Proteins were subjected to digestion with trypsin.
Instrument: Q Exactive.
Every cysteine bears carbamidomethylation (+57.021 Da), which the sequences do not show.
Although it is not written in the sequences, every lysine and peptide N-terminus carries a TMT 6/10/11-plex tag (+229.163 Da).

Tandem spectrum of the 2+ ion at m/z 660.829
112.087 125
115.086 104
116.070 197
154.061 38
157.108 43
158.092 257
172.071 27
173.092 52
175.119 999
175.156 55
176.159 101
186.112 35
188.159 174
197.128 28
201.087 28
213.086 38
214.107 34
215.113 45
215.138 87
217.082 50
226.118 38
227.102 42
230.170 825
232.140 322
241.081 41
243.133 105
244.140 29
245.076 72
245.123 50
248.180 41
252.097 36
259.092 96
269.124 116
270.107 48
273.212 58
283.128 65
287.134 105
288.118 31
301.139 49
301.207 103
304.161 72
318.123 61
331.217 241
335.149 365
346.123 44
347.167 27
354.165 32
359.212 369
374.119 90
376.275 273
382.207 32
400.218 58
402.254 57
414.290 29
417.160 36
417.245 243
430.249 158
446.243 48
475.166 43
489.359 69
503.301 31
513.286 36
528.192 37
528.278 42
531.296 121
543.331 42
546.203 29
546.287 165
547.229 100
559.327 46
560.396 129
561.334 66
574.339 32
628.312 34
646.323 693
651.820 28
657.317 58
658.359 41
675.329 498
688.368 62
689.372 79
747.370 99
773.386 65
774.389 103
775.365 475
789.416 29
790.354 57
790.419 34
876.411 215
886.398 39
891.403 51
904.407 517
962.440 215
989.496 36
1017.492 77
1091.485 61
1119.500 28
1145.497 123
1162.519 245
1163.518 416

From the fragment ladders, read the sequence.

From precursor m/z 660.829 and charge 2+, the neutral mass comes to 1319.643 Da.

y ladder from the C-terminus, baseline water + proton = 19.018:
y1 175.119: +156.101 = R
y2 304.161: +129.042 = E
y3 417.245: +113.084 = L/I
y4 546.287: +129.042 = E
y5 675.329: +129.042 = E
y6 790.354: +115.025 = D
y7 891.403: +101.049 = T
y8 962.440: +71.037 = A
Gap between the last y ion and the whole peptide (MH+): 358.21 = E with the terminal +229.16

b series, reading in from the N-terminus, initial value a proton (1.007):
b1 359.212: +358.205 = E with the terminal +229.16
b2 430.249: +71.037 = A
b3 531.296: +101.047 = T
b4 646.323: +115.027 = D
b5 775.365: +129.042 = E
b6 904.407: +129.042 = E
b7 1017.492: +113.085 = L/I
Whole peptide (MH+, less water) minus the last b ion: 285.15 = possibly E + R, or V + W (order not shown)

Match = EATDEELER, mass (calc.) = 1319.641 Da. Caveat: nothing in these steps tells L from I.

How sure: firm, 99%
Peak assignments:
m/z 175.119: y1
m/z 230.170: tag ion
m/z 646.323: b4
m/z 904.407: b6
m/z 675.329: y5
m/z 775.365: b5
m/z 359.212: b1
m/z 158.092: y1-NH3
m/z 417.245: y3
m/z 331.217: a1
m/z 876.411: a6
m/z 962.440: y8
m/z 546.287: y4
m/z 430.249: b2
m/z 112.087: imm(R-NH3)
m/z 531.296: b3
m/z 287.134: y2-NH3
m/z 243.133: EL internal
m/z 747.370: a5
m/z 259.092: EE internal
m/z 374.119: DEE internal
m/z 215.138: EL-CO internal
m/z 1017.492: b7
m/z 245.076: DE internal
m/z 304.161: y2
m/z 657.317: y5-H2O
m/z 400.218: y3-NH3
m/z 402.254: a2
m/z 790.354: y6
m/z 173.092: AT internal
m/z 891.403: y7
m/z 217.082: TD internal
m/z 270.107: ATD-H2O internal
m/z 346.123: TDE internal
m/z 157.108: y1-H2O
m/z 475.166: TDEE internal
m/z 528.278: y4-H2O
m/z 241.081: EE-H2O internal
m/z 886.398: b6-H2O
m/z 989.496: a7
m/z 513.286: b3-H2O
m/z 417.160: ATDE internal
m/z 628.312: b4-H2O
m/z 288.118: ATD internal
m/z 503.301: a3
m/z 651.820: p-H2O 2+